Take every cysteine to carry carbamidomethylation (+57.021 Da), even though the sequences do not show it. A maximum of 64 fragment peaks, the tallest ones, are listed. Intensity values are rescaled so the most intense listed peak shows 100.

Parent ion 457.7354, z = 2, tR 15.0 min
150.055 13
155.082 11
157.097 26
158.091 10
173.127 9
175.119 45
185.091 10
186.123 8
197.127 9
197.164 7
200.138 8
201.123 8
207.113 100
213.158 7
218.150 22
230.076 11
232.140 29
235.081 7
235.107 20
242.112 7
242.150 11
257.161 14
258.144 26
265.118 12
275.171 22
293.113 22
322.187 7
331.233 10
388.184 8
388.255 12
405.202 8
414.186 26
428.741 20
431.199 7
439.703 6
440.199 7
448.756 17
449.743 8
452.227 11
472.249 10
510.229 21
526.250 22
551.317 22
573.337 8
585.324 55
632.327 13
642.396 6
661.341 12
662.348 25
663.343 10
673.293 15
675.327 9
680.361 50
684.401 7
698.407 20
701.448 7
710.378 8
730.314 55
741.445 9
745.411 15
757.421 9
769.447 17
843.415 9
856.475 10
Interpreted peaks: a_2 (207.113), b_2 (235.107), y_2-H2O (257.161), y_2-NH3 (258.144), y_2 (275.171), y_3 (388.255), y_4 (551.317), y_5-H2O (662.348), y_5 (680.361), y_6 (843.415)
Leading candidate: AYEYIQK 99%
Calculated mass: 913.4545 Da
Mass error: +1.9 ppm
Matched intensity: 28%
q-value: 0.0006
Precursor neutral mass: 913.456 Da
Stretches of unproven order: Q6-K7
Probable co-eluting peptide: SPGYYDGR (2+), giving y_1 (175.119), b_2 (185.091), y_2 (232.140), b_3 (242.112), y_4 (510.229), y_5 (673.293), y_6 (730.314)

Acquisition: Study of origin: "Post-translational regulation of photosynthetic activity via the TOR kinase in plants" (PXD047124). The origin of the sample is Nicotiana benthamiana. Digestion of the proteins employed trypsin. MS/MS on Q Exactive, fragmentation by HCD.